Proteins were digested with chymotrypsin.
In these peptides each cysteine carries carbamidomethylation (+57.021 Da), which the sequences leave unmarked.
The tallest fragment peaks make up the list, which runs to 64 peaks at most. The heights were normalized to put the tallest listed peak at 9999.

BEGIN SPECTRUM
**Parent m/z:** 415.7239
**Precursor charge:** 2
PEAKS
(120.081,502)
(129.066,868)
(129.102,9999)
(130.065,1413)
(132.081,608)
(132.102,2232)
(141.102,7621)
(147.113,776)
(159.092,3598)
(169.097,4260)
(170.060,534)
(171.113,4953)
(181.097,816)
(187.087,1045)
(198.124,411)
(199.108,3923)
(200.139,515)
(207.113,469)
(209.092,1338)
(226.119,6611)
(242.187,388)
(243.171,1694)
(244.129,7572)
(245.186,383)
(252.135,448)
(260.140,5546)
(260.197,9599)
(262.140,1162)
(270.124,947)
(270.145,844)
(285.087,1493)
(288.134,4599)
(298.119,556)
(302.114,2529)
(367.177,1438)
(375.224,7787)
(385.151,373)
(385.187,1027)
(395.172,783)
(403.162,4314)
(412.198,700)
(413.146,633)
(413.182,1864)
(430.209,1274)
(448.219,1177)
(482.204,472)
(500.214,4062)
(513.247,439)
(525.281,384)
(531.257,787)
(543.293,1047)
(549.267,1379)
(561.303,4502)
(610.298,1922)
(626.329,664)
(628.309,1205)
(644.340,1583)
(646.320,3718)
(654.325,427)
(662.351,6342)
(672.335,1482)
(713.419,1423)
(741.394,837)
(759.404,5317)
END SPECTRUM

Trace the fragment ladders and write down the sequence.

The precursor ion (m/z 415.7239, charge 2+) has a neutral mass of 829.433 Da.

The y series goes from the C-terminus, and its starting value is water plus a proton (19.018):
y1 132.102: +113.084 = L/I
y2 260.197: +128.095 = K
y3 375.224: +115.027 = D
y4 561.303: +186.079 = W
y5 662.351: +101.048 = T
y6 759.404: +97.053 = P
Whole peptide (MH+) minus the last y ion: 71.04 = A

b series, N-terminal residue first, counted from a proton (1.007):
b2 169.097: +168.090 = a gap that may be A + P (this step gives no order)
b3 270.145: +101.048 = T

This spectrum was matched to APTWDKL, which has a computed mass of 829.433 Da. The ladders do not distinguish L from I.

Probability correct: 0.99
Marked peaks:
mz,ion
132.102,y1 +L
260.197,y2 +K
375.224,y3 +D
561.303,y4 +W
662.351,y5 +T
759.404,y6 +P
169.097,b2 +AP
270.145,b3 +T
242.187,y2-H2O
243.171,y2-NH3
543.293,y4-H2O
644.340,y5-H2O
741.394,y6-H2O
252.135,b3-H2O
141.102,a2
367.177,internal PTW-H2O
385.151,internal TWD-H2O
385.187,internal PTW
403.162,internal TWD
430.209,internal WDK
500.214,internal PTWD
531.257,internal TWDK
628.309,internal PTWDK
159.092,W immonium